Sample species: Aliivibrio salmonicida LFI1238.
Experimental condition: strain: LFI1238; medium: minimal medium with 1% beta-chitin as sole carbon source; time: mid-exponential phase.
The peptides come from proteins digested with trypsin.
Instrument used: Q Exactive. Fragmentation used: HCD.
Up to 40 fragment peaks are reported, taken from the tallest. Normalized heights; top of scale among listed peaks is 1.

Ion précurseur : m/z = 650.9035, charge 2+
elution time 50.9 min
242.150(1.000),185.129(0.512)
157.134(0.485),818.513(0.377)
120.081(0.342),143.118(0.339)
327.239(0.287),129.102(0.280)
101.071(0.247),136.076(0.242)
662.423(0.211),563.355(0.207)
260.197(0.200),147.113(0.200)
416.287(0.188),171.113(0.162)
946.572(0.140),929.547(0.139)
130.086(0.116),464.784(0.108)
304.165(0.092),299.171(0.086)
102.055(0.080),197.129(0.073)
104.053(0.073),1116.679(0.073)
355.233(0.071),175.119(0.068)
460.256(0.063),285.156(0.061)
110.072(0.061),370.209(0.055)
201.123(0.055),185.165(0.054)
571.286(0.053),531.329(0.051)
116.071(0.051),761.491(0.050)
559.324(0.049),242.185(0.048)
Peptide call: LAGLQGVVFGVLK
Certainty: 99%
Other contenders: none
Elemental formula: C62H105N15O15
Monoisotopic mass: 1299.7915 Da
Share of listed intensity explained: 85%
Bonds covered: 10 of 12
Protein match: PF03932 family protein CutC (cutC, B6EK72)
Position in protein: 85-97
Measured neutral mass: 1299.792 Da
Order taken from the database: L1-A2, G10-V11
Annotated peaks: y(1) +K = 147.113, y(2) +L = 260.197, y(4) +GV = 416.287, y(5) +F = 563.355, y(6) +V = 662.423, y(7) +V = 761.491, y(8) +G = 818.513, y(9) +Q = 946.572, y(11) +GL = 1116.679, b(2) +LA = 185.129, b(3) +G = 242.150, b(4) +L = 355.233, y(1)-H2O = 129.102, y(1)-NH3 = 130.086, y(2)-H2O = 242.185, y(9)-NH3 = 929.547, a(2) = 157.134, a(4) = 327.239, internal-GL-CO = 143.118, internal-GL = 171.113, internal-QGV = 285.156, internal-GLQ = 299.171, internal-VFG = 304.165, internal-AGLQ = 370.209, imm(Q) = 101.071, imm(F) = 120.081